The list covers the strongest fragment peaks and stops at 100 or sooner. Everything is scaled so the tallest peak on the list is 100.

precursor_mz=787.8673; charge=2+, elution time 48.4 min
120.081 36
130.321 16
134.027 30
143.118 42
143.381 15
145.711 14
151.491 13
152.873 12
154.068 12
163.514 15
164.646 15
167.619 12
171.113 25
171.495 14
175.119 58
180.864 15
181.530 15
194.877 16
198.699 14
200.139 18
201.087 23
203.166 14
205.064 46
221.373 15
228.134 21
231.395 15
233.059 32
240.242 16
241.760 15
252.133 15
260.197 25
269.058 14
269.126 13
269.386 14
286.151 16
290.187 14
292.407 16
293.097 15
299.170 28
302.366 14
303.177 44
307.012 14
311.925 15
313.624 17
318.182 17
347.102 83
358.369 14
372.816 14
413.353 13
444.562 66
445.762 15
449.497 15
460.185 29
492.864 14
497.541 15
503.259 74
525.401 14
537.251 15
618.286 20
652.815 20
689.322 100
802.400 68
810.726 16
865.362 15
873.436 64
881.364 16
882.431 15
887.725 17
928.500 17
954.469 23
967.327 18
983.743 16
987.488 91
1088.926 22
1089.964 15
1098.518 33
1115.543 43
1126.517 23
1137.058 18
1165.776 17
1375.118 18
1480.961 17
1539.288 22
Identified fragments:
ion	m/z
y1	175.12
y2	303.18
y4	503.26
y5	618.29
y6	689.32
y7	802.40
y8	873.44
y9	987.49
y10	1115.54
b3	347.10
b4	460.19
y2-NH3	286.15
y10-NH3	1098.52
internal NAI	299.17
First choice: C(+57.02)AN(+0.98)LQNAIADAEQR
Confidence: very high, 99%
Theoretical neutral mass: 1573.7155 Da | Share of listed intensity explained: 37% | Protein match: Keratin, type II cytoskeletal 5 (KRT5, P13647) | Species: Homo sapiens | Neutral mass: 1573.720 Da | Order taken from the database: C1-N3, A11-E12

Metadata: Sample: Homo sapiens. How were the ions fragmented? By HCD.